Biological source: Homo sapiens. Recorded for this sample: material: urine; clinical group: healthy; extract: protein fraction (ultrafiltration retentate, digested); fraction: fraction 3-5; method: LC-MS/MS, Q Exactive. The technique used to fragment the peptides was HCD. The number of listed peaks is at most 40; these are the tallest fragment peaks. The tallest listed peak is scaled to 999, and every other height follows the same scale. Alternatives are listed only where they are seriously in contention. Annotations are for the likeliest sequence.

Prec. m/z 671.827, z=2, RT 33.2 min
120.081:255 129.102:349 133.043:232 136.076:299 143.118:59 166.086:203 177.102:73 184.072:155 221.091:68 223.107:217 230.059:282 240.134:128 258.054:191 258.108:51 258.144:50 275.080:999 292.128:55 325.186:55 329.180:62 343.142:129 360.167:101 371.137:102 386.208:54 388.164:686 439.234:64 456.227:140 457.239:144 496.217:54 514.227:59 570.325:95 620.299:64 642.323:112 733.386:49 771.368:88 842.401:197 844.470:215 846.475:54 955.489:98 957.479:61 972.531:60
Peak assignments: y(1) = 166.086; y(2) = 223.107; y(4) = 514.227; y(5) = 642.323; y(6) = 771.368; y(7) = 842.401; y(8) = 955.489; b(2) = 275.080; b(3) = 388.164; b(8) = 957.479; y(4)-18 = 496.217; b(2)-17 = 258.054; b(3)-17 = 371.137; a(1) = 133.043; a(3) = 360.167; int YG = 221.091; int EK-18 = 240.134; int EK = 258.144; int QY = 292.128; int AEK = 329.180; int AEKQ = 457.239; immonium F = 120.081; immonium Y = 136.076
Sequence: C(cam)NLLAEKQYGF (confidence 0.99)
Molecular formula: C60H91N15O18S | Theoretical neutral mass: 1341.6387 Da | Bonds covered: 9 of 10 | Protein match: Alpha-2-HS-glycoprotein (AHSG, P02765) | Position in protein: 219-229 | Taxon: Homo sapiens | Measured neutral mass: 1341.639 Da | Residues the ladder does not order: C1-N2